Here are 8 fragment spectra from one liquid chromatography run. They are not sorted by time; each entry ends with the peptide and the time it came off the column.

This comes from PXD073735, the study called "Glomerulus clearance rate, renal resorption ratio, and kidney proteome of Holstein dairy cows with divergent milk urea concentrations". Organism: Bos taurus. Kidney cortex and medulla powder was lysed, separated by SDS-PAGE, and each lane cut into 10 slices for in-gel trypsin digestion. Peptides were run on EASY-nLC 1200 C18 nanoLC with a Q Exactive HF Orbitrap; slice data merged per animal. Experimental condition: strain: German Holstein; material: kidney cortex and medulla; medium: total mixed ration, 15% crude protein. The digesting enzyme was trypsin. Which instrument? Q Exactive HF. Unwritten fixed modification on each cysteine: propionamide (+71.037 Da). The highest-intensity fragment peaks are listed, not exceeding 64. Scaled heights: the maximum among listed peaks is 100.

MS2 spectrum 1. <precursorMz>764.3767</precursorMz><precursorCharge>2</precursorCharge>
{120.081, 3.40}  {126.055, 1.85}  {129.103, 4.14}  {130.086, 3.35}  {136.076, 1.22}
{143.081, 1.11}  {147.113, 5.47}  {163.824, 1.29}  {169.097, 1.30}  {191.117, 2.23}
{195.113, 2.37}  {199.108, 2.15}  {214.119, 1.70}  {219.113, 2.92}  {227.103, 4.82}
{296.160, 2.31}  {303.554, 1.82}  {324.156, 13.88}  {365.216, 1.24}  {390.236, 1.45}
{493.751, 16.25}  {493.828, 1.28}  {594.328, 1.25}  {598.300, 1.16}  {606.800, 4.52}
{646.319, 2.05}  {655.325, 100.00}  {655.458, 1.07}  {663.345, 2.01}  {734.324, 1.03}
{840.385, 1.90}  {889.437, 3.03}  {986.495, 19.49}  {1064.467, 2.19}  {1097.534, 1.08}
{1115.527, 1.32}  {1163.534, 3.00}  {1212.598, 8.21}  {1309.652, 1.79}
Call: FAPPEPPESWSGVK [firm, 99%]
Matched peaks: y1 (147.113); y4 (390.236); y6 (663.345); y8 (889.437); y9 (986.495); y9^2+ (493.751); y10 (1115.527); y11 (1212.598); y11^2+ (606.800); y12 (1309.652); y12^2+ (655.325); b2 (219.113); y1-H2O (129.103); y1-NH3 (130.086); y6-NH3 (646.319); y10-H2O (1097.534); a2 (191.117); AP internal (169.097); PP internal (195.113); PE-CO internal (199.108); PE internal (227.103); PPE internal (324.156); immonium F (120.081)
Retention time: 56.6 min

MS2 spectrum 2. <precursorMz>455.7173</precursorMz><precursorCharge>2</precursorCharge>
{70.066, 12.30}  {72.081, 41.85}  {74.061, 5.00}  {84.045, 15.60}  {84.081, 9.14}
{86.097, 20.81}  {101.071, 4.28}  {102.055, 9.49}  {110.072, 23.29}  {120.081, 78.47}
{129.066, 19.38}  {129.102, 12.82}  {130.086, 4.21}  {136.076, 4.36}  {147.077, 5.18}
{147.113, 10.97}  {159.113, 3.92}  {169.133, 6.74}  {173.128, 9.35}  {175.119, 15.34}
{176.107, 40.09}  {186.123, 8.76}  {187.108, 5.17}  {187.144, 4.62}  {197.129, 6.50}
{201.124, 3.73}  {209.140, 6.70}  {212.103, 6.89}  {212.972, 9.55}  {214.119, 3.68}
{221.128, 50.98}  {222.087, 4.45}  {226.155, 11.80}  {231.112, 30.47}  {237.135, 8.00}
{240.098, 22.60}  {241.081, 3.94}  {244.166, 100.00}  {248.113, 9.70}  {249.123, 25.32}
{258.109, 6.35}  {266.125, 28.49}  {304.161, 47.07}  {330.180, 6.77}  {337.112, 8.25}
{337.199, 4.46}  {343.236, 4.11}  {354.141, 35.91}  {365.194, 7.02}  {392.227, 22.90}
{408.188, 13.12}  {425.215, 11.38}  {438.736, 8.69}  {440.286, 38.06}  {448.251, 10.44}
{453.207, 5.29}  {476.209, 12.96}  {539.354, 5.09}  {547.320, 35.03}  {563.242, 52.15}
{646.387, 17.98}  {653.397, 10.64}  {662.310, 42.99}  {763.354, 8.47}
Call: FTVSGDER [firm, 99%]
Matched peaks: y1 (175.119); y2 (304.161); y4 (476.209); y5 (563.242); y6 (662.310); y7 (763.354); b2 (249.123); b2-H2O (231.112); b3-H2O (330.180); a2 (221.128); immonium V (72.081); immonium T (74.061); immonium E-H2O (84.045); immonium E (102.055); immonium F (120.081)
Likely co-fragmented peptide: EQNVPVPK, 2+, precursor 455.75. Ions: y1 (147.113); y2 (244.166); b2 (258.109); y3 (343.236); y4 (440.286); y5 (539.354); y6 (653.397)
Retention time: 23.6 min

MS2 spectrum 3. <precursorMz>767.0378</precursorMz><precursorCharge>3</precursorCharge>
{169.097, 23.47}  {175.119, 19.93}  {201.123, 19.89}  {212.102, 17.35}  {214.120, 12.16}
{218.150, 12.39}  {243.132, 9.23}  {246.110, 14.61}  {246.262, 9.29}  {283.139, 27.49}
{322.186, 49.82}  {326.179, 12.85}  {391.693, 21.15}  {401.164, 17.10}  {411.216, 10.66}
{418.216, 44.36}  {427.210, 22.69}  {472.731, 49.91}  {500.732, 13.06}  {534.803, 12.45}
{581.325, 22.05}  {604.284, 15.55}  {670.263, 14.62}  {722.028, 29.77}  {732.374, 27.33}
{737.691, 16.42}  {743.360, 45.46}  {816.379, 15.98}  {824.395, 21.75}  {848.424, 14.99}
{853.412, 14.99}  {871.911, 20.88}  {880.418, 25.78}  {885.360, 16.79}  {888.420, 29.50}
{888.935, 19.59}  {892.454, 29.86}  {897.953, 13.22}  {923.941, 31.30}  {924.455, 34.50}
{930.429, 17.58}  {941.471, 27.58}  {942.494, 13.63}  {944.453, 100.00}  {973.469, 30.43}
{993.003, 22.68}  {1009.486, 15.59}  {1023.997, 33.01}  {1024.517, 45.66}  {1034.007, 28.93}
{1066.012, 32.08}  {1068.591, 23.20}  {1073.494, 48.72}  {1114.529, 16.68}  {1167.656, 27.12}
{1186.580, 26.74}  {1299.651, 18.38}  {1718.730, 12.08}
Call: APGGASVQNAM[+15.9949]LLEPDKADGWR [good, 90%]
Matched peaks: y1 (175.119); y3 (418.216); y5 (604.284); y6 (732.374); y8 (944.453); y8^2+ (472.731); y9 (1073.494); y10 (1186.580); y11 (1299.651); y15^2+ (880.418); y17^2+ (973.469); y20^2+ (1066.012); y21^2+ (1114.529); y21^3+ (743.360); b2 (169.097); b4 (283.139); b10 (853.412); b17^2+ (848.424); y15-NH3^2+ (871.911); y17-CH4SO^2+ (941.471); y20-CH4SO^2+ (1034.007); PGG internal (212.102); LE internal (243.132)
Retention time: 51.5 min

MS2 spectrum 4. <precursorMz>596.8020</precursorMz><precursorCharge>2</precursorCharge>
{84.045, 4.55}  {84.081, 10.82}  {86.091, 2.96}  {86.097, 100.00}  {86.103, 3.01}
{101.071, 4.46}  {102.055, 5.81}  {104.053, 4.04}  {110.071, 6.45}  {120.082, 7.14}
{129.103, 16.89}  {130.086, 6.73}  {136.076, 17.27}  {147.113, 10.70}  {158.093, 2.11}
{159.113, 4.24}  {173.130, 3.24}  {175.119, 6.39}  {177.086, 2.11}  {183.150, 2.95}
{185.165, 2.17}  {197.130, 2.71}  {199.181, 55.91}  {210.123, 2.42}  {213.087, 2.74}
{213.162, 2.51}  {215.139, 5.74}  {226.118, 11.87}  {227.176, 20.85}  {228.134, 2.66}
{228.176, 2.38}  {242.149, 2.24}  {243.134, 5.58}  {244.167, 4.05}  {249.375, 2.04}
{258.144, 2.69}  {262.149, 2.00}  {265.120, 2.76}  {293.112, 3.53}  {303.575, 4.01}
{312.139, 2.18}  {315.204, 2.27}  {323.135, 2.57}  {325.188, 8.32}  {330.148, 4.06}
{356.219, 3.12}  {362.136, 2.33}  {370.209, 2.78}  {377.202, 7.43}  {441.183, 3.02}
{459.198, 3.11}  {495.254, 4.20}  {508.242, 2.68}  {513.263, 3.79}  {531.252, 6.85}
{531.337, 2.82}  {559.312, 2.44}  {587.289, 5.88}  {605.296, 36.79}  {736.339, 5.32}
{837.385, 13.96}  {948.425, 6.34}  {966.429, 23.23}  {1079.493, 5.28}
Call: ILETMPMTEK [firm, 99%]
Matched peaks: y1 (147.113); y3 (377.202); y4 (508.242); y5 (605.296); y6 (736.339); y7 (837.385); y8 (966.429); b2 (227.176); b3 (356.219); y1-H2O (129.103); y1-NH3 (130.086); y2-H2O (258.144); y5-H2O (587.289); y8-H2O (948.425); y9-H2O^2+ (531.252); a2 (199.181); LE-CO internal (215.139); LE internal (243.134); TMP-H2O internal (312.139); TMP internal (330.148); ETM internal (362.136); immonium E-H2O (84.045); immonium K-NH3 (84.081); immonium L/I (86.097); immonium E (102.055); immonium M (104.053)
Retention time: 46.7 min

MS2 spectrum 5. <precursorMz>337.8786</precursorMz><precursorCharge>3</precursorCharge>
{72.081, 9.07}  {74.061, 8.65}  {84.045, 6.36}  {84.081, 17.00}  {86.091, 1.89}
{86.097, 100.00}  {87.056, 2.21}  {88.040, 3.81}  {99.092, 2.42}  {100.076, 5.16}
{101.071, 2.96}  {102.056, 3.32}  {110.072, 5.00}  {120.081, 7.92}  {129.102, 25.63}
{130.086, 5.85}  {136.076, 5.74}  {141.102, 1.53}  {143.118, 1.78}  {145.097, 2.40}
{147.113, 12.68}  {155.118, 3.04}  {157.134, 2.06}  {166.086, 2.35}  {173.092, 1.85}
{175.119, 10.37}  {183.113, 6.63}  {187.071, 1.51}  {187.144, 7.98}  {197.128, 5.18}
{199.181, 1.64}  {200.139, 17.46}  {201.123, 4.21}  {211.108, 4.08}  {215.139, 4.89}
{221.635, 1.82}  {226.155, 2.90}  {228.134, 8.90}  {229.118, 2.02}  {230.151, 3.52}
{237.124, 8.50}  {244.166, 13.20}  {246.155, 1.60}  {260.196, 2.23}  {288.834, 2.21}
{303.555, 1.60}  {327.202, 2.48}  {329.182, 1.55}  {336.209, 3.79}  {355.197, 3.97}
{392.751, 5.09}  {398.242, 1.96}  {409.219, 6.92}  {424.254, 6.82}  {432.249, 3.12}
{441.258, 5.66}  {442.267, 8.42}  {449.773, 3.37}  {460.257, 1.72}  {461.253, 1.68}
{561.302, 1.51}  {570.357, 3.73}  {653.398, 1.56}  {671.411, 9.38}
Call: LNITKPTPK [firm, 99%]
Matched peaks: y1 (147.113); y1^2+ (74.061); y2 (244.166); y4^2+ (221.635); y6 (671.411); y6^2+ (336.209); y7^2+ (392.751); y8^2+ (449.773); b2 (228.134); b4 (442.267); b5 (570.357); y1-H2O (129.102); y1-NH3 (130.086); y2-H2O (226.155); y3-H2O (327.202); y6-H2O (653.398); y8-NH3^2+ (441.258); b2-NH3 (211.108); b4-H2O (424.254); a2 (200.139); IT-CO internal (187.144); IT-H2O internal (197.128); IT internal (215.139); TK internal (230.151); NIT internal (329.182); immonium K-NH3 (84.081); immonium L/I (86.097); immonium N (87.056)
Retention time: 23.3 min

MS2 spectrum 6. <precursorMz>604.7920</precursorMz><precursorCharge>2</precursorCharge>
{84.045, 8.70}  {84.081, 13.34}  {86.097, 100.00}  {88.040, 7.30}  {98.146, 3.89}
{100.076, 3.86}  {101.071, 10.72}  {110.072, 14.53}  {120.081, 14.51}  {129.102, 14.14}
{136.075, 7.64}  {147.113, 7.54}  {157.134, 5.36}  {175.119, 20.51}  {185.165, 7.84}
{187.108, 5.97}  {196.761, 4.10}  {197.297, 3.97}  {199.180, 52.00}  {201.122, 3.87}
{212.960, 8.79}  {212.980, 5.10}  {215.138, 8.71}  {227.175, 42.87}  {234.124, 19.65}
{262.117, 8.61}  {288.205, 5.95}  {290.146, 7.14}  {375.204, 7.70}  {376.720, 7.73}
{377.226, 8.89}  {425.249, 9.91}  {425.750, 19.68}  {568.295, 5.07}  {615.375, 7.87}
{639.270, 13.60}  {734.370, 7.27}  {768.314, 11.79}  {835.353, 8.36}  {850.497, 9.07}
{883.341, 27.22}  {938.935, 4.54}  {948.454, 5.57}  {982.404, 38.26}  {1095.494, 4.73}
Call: LLVDEGYEDR [firm, 99%]
Matched peaks: y1 (175.119); y2 (290.146); y5 (639.270); y6 (768.314); y7 (883.341); y8 (982.404); y9 (1095.494); b2 (227.175); a2 (199.180); immonium E-H2O (84.045); immonium L/I (86.097); immonium D (88.040); immonium Y (136.075)
Retention time: 44.3 min

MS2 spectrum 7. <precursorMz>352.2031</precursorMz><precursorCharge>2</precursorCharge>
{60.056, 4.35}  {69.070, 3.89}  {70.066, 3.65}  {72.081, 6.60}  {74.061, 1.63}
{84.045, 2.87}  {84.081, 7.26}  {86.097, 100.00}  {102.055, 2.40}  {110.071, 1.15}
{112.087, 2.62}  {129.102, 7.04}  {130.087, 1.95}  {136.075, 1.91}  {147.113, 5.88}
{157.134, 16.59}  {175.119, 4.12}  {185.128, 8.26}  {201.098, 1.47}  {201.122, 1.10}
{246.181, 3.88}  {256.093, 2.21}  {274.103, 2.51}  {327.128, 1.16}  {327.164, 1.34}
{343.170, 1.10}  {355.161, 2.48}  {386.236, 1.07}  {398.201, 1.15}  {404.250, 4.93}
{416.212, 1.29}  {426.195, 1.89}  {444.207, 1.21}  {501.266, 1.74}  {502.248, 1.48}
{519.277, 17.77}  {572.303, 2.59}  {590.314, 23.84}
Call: IADGTVK [firm, 98%]
Matched peaks: y1 (147.113); y2 (246.181); y4 (404.250); y5 (519.277); y6 (590.314); b2 (185.128); y1-H2O (129.102); y1-NH3 (130.087); y4-H2O (386.236); y5-H2O (501.266); y5-NH3 (502.248); y6-H2O (572.303); a2 (157.134); TV internal (201.122); DGT-H2O internal (256.093); DGT internal (274.103); immonium V (72.081); immonium T (74.061); immonium K-NH3 (84.081); immonium L/I (86.097)
Retention time: 10.8 min

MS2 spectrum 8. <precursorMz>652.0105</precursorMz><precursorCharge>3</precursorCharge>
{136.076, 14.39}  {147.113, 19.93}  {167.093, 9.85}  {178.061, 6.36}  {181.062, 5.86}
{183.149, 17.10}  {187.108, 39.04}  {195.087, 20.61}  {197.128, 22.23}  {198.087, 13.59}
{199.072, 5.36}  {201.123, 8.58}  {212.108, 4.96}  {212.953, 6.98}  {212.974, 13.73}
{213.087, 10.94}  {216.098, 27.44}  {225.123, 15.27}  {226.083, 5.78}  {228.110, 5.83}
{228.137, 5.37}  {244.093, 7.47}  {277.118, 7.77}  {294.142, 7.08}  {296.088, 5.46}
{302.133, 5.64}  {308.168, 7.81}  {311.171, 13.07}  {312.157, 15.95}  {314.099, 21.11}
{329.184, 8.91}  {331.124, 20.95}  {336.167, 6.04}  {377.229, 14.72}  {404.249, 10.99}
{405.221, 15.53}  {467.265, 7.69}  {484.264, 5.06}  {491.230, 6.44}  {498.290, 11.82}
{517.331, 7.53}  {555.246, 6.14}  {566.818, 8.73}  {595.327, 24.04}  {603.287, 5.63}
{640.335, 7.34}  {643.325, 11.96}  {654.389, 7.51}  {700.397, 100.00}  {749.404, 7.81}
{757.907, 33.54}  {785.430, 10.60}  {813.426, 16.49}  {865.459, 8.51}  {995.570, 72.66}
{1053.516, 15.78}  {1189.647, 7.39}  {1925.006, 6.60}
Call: [-17.0265]-QLSQDPIGHPIMHLSGIK [firm, 99%]
Matched peaks: y1 (147.113); y4 (404.249); y5 (517.331); y6 (654.389); y7 (785.430); y9 (995.570); y9^2+ (498.290); y10^2+ (566.818); y11 (1189.647); y11^2+ (595.327); y13^2+ (700.397); y14^2+ (757.907); y16^2+ (865.459); b2 (225.123); b3 (312.157); b5 (555.246); y14-NH3^2+ (749.404); y15-NH3^2+ (813.426); b3-H2O (294.142); a2 (197.128); GH-CO internal (167.093); GH internal (195.087); SQ-H2O internal (198.087); LS internal (201.123); DP internal (213.087); SQ internal (216.098); QD internal (244.093); LSQ-H2O internal (311.171); LSQ internal (329.184); SQD internal (331.124); PIGH internal (405.221)
Retention time: 67.4 min